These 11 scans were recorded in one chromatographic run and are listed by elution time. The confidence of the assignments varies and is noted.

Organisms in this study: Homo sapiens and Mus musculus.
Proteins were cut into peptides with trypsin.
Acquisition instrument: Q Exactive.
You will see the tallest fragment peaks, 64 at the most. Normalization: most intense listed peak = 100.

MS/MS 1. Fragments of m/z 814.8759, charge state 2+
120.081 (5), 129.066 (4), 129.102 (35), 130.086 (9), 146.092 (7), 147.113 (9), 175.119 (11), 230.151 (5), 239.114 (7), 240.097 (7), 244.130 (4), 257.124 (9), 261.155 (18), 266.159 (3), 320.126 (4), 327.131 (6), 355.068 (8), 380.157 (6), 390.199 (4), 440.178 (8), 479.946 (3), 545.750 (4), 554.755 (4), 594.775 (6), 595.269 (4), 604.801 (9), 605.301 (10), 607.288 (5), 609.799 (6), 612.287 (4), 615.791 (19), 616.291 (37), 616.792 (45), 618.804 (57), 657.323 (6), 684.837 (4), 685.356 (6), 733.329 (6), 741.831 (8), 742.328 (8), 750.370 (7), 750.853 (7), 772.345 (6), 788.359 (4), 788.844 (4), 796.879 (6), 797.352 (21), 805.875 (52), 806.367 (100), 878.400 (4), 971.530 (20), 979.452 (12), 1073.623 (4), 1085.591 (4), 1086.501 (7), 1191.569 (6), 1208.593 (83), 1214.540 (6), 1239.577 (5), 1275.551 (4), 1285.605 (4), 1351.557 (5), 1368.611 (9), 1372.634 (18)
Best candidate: unknown

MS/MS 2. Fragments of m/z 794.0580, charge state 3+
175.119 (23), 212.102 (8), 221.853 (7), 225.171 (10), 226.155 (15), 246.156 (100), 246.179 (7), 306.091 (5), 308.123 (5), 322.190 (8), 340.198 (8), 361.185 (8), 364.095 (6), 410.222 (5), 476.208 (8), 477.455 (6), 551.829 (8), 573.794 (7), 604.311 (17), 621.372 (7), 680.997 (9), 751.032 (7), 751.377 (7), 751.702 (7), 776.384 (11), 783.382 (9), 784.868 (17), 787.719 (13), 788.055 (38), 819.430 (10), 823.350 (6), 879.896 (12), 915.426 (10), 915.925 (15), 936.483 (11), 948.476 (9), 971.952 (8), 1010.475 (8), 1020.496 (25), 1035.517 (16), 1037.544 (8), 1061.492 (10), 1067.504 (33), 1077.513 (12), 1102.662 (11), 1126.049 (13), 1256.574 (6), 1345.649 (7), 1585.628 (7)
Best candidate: KPNPLANSNTSGYSESKKDDAR selected as M+1
Estimated probability: 99%
Other possibilities: none close
Fragment matches: y1 = 175.119, PN internal = 212.102, b2 = 226.155, y2 = 246.156, SGY internal = 308.123, b3-H2O = 322.190, b3 = 340.198, y3 = 361.185, y7 2+ = 410.222, y4 = 476.208, y5 = 604.311, b6 = 621.372, precursor-H2O 3+ = 787.719, precursor-NH3 3+ = 788.055, y7 = 819.430, y16 2+ = 879.896, y17 2+ = 915.426, y17 2+ isotope = 915.925, b9 = 936.483, y8 = 948.476, y18 2+ = 971.952, y19 2+ = 1020.496, y9 = 1035.517, b10 = 1037.544, b20 2+ = 1067.504, y20 2+ = 1077.513, y21 2+ = 1126.049

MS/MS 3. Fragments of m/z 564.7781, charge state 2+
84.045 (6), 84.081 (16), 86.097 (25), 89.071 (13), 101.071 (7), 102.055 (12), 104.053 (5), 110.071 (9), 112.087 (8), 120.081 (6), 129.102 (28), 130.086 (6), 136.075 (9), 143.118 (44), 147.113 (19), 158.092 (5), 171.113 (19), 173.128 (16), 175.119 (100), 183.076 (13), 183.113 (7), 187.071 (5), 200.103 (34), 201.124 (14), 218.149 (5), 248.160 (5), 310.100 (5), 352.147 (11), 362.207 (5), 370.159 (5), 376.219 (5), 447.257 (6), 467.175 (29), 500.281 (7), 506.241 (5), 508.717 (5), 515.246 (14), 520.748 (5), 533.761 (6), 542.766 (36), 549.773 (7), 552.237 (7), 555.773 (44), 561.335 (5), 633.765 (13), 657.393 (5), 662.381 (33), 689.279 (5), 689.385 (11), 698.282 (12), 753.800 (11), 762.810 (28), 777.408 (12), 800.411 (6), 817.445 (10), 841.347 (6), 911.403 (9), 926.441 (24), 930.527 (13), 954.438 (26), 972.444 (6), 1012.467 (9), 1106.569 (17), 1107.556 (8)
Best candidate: VTEDTSSVLR with a sodium ion in place of a proton (+21.982 Da); the site is not settled
Estimated probability: 90%
Other possibilities: none close
Fragment matches: immonium L/I = 86.097, immonium R-NH3 = 112.087, y1-NH3 = 158.092, a2 = 173.128, y1 = 175.119, b2-H2O = 183.113, b2 = 201.124, b3 = 352.147, b4 = 467.175, y9-H2O 2+ = 506.241, y9 2+ = 515.246, precursor-H2O 2+ = 555.773, y5 = 561.335, y6 = 662.381, y7 = 777.408, b8 = 841.347, y8-NH3 = 911.403, a9 = 926.441, b9 = 954.438

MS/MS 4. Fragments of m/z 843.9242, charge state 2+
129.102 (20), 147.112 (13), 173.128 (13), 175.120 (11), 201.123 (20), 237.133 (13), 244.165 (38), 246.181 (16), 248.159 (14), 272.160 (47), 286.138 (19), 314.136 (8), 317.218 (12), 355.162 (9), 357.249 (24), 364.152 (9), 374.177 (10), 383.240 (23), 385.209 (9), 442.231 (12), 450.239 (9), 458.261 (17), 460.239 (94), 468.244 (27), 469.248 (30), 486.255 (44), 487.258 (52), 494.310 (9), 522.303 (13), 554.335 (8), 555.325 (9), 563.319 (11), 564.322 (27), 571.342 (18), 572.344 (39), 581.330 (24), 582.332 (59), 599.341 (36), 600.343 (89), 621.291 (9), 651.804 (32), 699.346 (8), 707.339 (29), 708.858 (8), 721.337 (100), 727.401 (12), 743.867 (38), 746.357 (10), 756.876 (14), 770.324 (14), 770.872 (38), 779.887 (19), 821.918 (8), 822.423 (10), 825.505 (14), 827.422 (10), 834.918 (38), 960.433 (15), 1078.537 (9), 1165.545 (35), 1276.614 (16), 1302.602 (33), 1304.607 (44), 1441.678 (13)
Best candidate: TVAIHSDVDASSVHVK with a sodium ion in place of a proton (+21.982 Da); the site is not settled
Estimated probability: 90%
Other possibilities: none close
Fragment matches: y1-H2O = 129.102, y1 = 147.112, a2 = 173.128, b2 = 201.123, a3 = 244.165, y2 = 246.181, b3 = 272.160, y3 = 383.240, a5 = 494.310, b5 = 522.303, y12 2+ = 651.804, y13-H2O 2+ = 699.346, b14 2+ = 721.337, y7 = 727.401, y14 2+ = 743.867, b15 2+ = 770.872, precursor-H2O 2+ = 834.918, b9 = 960.433, y11 = 1165.545, a13 = 1276.614, y12 = 1302.602, b13 = 1304.607, b14 = 1441.678

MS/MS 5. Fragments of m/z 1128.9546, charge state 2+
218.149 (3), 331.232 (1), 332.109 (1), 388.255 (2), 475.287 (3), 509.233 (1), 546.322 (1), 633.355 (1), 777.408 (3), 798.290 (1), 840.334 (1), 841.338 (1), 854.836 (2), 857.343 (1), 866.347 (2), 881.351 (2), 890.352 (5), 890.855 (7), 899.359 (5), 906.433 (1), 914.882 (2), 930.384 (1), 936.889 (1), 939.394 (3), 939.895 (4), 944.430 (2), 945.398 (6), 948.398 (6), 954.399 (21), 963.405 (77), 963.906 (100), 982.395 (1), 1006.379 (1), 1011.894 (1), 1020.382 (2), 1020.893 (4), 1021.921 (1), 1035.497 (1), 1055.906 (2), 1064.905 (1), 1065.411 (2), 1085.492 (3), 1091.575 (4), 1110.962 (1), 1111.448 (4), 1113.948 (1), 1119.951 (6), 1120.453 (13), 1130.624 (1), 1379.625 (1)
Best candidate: SEDPPGQEAGSEEEGSSASGLAK with a calcium ion in place of two protons (+37.947 Da) (unlocalised)
Estimated probability: 90%
Other possibilities: none close
Fragment matches: y2 = 218.149, y3 = 331.232, b3 = 332.109, y4 = 388.255, y5 = 475.287, PPGQE internal = 509.233, y6 = 546.322, y7 = 633.355, y9 = 777.408, b8 = 840.334, y18-H2O 2+ = 857.343, y18 2+ = 866.347, y19 2+ = 914.882, y20-H2O 2+ = 954.399, y20 2+ = 963.405, y20 2+ isotope = 963.906, y11 = 1035.497, precursor-H2O 2+ = 1119.951, precursor-NH3 2+ = 1120.453

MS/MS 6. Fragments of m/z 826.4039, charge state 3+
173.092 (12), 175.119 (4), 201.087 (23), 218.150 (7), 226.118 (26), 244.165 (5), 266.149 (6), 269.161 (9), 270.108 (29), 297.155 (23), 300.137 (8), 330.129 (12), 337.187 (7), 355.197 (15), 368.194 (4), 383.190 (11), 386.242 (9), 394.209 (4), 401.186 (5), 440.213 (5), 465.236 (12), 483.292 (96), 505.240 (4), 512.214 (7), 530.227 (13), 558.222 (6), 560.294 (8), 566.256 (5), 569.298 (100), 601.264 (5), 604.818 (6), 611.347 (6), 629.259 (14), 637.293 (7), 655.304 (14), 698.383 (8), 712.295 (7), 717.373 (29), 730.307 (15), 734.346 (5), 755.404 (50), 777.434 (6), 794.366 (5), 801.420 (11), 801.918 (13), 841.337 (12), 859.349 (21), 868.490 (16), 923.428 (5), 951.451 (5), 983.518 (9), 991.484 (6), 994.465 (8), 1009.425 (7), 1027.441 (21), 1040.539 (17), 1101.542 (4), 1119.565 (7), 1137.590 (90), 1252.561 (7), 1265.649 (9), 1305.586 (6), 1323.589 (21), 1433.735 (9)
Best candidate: AEEPMATEP[+15.9949]APAGAPGDLGSQPPAAK selected as M+1
Estimated probability: 65%
Other possibilities: AEEPMATEPAP[+15.9949]AGAPGDLGSQPPAAK selected as M+1, 25%
Fragment matches under the best match: a2 = 173.092, b2 = 201.087, y2 = 218.150, QP internal = 226.118, PPA internal = 266.149, PGD internal = 270.108, APAG internal = 297.155, PMA internal = 300.137, b3 = 330.129, PPAA internal = 337.187, PGDL internal = 383.190, y4 = 386.242, QPPA internal = 394.209, PMAT internal = 401.186, PGDLG internal = 440.213, y5 = 483.292, a5 = 530.227, b5 = 558.222, y12-H2O 2+ = 560.294, y12 2+ = 569.298, a6 = 601.264, y13 2+ = 604.818, y6 = 611.347, b6 = 629.259, y7 = 698.383, b7-H2O = 712.295, y16 2+ = 717.373, b7 = 730.307, y8 = 755.404, b8-H2O = 841.337, b8 = 859.349, y9 = 868.490, y10 = 983.518, y11 = 1040.539, y12 = 1137.590, y14 = 1265.649, y16 = 1433.735

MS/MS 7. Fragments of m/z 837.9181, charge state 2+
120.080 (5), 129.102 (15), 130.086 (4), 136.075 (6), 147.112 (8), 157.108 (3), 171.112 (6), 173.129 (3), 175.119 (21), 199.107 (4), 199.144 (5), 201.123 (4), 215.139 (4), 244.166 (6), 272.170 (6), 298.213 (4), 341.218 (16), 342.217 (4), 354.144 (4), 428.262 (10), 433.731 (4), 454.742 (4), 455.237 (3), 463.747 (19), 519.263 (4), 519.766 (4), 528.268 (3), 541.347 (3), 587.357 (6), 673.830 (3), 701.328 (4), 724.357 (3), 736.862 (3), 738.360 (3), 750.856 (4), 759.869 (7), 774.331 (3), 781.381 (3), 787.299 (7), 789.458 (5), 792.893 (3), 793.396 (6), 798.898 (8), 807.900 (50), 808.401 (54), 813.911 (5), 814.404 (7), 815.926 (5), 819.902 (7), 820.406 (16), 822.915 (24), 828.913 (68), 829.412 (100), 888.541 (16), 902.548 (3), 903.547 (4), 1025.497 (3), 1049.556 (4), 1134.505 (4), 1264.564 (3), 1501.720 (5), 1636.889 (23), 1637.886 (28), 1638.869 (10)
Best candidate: LSQYQEPLHLPGVR with a calcium ion in place of two protons (+37.947 Da); the site is not settled
Estimated probability: 45%
Other possibilities: LSQYQEPIHLPGVR + a calcium ion in place of two protons (+37.947 Da) (site open), 45%
Fragment matches under the best match: immonium Y = 136.075, y1-H2O = 157.108, a2 = 173.129, y1 = 175.119, b2 = 201.123, y4 = 428.262, y9-H2O 2+ = 519.263, y9-H2O 2+ isotope = 519.766, y9 2+ = 528.268, y5 = 541.347, y11 2+ = 673.830, b12 2+ = 701.328, b13 2+ = 750.856, y13 2+ = 781.381, b6 = 787.299, precursor-H2O 2+ = 828.913, precursor-NH3 2+ = 829.412, y8 = 888.541, b9 = 1134.505

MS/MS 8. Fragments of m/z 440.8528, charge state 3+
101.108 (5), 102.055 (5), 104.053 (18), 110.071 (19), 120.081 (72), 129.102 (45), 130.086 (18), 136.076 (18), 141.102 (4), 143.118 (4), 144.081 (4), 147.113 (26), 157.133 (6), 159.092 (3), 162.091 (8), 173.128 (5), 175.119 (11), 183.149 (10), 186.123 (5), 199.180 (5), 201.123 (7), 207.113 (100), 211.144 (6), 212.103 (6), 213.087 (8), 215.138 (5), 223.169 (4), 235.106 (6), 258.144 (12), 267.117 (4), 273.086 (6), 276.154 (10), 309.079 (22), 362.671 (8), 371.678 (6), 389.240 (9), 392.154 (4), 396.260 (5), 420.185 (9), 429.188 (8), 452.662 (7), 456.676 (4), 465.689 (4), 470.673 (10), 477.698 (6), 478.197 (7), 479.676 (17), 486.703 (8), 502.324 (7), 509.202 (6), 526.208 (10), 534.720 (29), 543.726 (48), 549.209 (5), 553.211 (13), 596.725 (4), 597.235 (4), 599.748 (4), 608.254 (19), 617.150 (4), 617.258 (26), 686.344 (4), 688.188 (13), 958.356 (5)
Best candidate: SFNDDAMLIEK with a calcium ion in place of two protons (+37.947 Da); the site is not settled
Estimated probability: 90%
Other possibilities: none close
Fragment matches: immonium K = 101.108, immonium E = 102.055, immonium M = 104.053, immonium F = 120.081, y1-H2O = 129.102, y1-NH3 = 130.086, y1 = 147.113, a2 = 207.113, b2 = 235.106, y2-H2O = 258.144, y2 = 276.154, y3 = 389.240, y7-H2O 2+ = 420.185, y7 2+ = 429.188, y8-H2O 2+ = 477.698, y8-H2O 2+ isotope = 478.197, y8 2+ = 486.703, y4 = 502.324, y9-H2O 2+ = 534.720, y9 2+ = 543.726, y10-H2O 2+ = 608.254, b5 = 617.150, y10 2+ = 617.258, b6 = 688.188

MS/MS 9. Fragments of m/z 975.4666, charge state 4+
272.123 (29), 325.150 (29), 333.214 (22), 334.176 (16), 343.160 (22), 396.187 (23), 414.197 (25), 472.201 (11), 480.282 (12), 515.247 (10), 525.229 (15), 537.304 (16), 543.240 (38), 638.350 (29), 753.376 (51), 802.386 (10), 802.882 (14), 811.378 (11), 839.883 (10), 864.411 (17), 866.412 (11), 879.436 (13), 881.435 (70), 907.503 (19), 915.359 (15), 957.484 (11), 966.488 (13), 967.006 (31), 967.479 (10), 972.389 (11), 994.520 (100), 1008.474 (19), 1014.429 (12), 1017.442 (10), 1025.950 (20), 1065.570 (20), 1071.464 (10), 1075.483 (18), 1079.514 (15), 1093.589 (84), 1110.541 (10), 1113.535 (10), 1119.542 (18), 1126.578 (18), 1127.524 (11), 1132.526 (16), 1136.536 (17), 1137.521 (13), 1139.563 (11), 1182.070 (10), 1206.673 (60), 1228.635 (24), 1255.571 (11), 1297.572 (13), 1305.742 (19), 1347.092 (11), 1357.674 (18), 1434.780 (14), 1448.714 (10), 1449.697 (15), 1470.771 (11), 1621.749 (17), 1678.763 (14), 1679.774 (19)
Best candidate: EAAAAEPPRENGLDEAGPGDETTGQ[+0.9840]EVIVIQDTGFSVK
Estimated probability: 55%
Other possibilities: EAAAAEPPRENGLDEAGPGDETTGQEVIVIQDTGFSVK selected as M+1, 10%; EAAAAEPPREN[+0.9840]GLDEAGPGDETTGQEVIVIQDTGFSVK, 5%
Fragment matches under the best match: b3 = 272.123, b4-H2O = 325.150, y3 = 333.214, FSV internal = 334.176, b4 = 343.160, b5-H2O = 396.187, b5 = 414.197, y4 = 480.282, a6 = 515.247, b6-H2O = 525.229, y5 = 537.304, b6 = 543.240, y6 = 638.350, y7 = 753.376, b16 2+ = 811.378, b17 2+ = 839.883, y8-NH3 = 864.411, y8 = 881.435, y9 = 994.520, y10 = 1093.589, y32 3+ = 1119.542, b11 = 1136.536, y22 2+ = 1139.563, y11 = 1206.673, b26 2+ = 1297.572, y12 = 1305.742, b27 2+ = 1347.092, y13 = 1434.780, b16 = 1621.749, b17 = 1678.763, b17 isotope = 1679.774

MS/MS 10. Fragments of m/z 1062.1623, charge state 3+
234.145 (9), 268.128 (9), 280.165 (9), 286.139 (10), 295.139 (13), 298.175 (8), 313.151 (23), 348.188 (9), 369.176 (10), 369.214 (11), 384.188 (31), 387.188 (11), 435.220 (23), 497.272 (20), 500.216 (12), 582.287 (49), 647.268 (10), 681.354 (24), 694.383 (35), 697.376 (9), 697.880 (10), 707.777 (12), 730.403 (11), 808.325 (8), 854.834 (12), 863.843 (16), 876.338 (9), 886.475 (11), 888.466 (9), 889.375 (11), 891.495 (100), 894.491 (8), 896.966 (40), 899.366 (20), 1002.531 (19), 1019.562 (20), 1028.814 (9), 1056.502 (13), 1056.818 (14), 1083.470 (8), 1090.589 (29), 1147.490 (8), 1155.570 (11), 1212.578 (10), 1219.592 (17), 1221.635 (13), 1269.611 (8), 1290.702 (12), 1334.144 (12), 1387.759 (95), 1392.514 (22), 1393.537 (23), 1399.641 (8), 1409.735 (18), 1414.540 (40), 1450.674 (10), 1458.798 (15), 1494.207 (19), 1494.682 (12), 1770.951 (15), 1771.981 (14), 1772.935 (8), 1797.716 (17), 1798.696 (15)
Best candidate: TPSTMENDSSNLDPSQAPSLAQPLVFSNSK and a sodium ion in place of a proton (+21.982 Da), position not fixed by the fragments
Estimated probability: 90%
Other possibilities: none close
Fragment matches: y2 = 234.145, b3-H2O = 268.128, PSL-H2O internal = 280.165, b3 = 286.139, PSQ-H2O internal = 295.139, PSL internal = 298.175, PSQ internal = 313.151, y3 = 348.188, b4-H2O = 369.176, APSL internal = 369.214, PSQA internal = 384.188, b4 = 387.188, y4 = 435.220, PSLAQ internal = 497.272, b5-H2O = 500.216, y5 = 582.287, b6 = 647.268, y6 = 681.354, y13 2+ = 694.383, b8 = 876.338, y8 = 891.495, y9-NH3 = 1002.531, y9 = 1019.562, precursor-NH3 3+ = 1056.502, y10 = 1090.589, y23 2+ = 1212.578, y24 2+ = 1269.611, y12 = 1290.702, y25 2+ = 1334.144, y13 = 1387.759, y26 2+ = 1399.641, b13 = 1414.540, y14 = 1458.798, y17 = 1770.951, b17 = 1797.716

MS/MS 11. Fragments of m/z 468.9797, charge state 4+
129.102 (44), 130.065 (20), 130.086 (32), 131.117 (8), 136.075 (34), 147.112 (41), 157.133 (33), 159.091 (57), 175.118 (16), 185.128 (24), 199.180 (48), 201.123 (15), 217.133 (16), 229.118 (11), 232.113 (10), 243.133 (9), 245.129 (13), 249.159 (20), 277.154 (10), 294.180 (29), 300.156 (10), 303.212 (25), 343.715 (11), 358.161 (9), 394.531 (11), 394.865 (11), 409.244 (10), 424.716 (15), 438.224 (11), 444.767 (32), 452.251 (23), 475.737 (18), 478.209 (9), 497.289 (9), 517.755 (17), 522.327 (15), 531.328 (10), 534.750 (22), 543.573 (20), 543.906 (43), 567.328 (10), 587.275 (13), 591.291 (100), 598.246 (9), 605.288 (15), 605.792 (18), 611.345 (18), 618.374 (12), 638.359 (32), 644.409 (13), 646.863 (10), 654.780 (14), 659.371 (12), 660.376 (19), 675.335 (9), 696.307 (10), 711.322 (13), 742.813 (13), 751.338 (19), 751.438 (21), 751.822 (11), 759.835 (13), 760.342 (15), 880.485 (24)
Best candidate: IIQQAGQVWFPDSAFK and a calcium ion in place of two protons (+37.947 Da), position not fixed by the fragments
Estimated probability: 40%
Other possibilities: none close
Fragment matches: y1-H2O = 129.102, y1-NH3 = 130.086, y1 = 147.112, immonium W = 159.091, a2 = 199.180, y2-NH3 = 277.154, y2 = 294.180, y4 = 452.251, b6 = 611.345, y13 2+ = 759.835, y13 2+ isotope = 760.342